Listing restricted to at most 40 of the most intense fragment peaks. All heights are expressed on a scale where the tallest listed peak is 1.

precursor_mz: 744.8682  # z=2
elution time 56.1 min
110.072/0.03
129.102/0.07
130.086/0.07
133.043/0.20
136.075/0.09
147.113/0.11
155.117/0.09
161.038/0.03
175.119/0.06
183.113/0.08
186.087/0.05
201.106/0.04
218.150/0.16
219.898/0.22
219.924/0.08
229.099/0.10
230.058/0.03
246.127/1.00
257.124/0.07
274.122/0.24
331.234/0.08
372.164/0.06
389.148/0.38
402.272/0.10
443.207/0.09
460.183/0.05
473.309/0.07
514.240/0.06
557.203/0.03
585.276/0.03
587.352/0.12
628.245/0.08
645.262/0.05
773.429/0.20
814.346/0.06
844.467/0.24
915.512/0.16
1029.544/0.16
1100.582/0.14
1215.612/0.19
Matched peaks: y1 (147.113), y2 (218.150), y3 (331.234), y4 (402.272), y5 (473.309), y6 (587.352), y7 (773.429), y8 (844.467), y9 (915.512), y10 (1029.544), y11 (1100.582), y12 (1215.612), b2 (274.122), b3 (389.148), b4 (460.183), b6 (645.262), y1-H2O (129.102), y1-NH3 (130.086), b5-NH3 (557.203), b6-NH3 (628.245), a1 (133.043), a2 (246.127), int AN (186.087), int ANA (257.124), int AWN (372.164), int NAAW (443.207)
ID: C[Carbamidomethyl]LDANAAWNAAIAK
Assignment confidence: confident
Alternative assignments: none
Modifications: carbamidomethylation on C1
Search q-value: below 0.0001
Protein: Small ribosomal subunit protein mS26 (mRpS26, Q9VVN2)
Order not fixed by the main ion series: C1-L2

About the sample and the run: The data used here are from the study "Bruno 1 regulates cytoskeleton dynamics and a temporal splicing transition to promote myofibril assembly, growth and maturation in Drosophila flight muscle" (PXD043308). The material is from Drosophila melanogaster. The study examines how the CELF family RNA-binding protein Bruno 1 (Bru1) controls myofibril assembly, growth and maturation and a developmental splicing transition in Drosophila indirect flight muscle. Whole-proteome label-free mass spectrometry compared control (w1118) and bru1 mutant (bru1M2) flight muscle at 72 h after puparium formation and in 1-day adults, with 4 biological replicates per genotype, alongside mRNA-Seq. The sample: material: flight muscle. For digestion, trypsin was used. MS/MS on Q Exactive HF, fragmentation by HCD.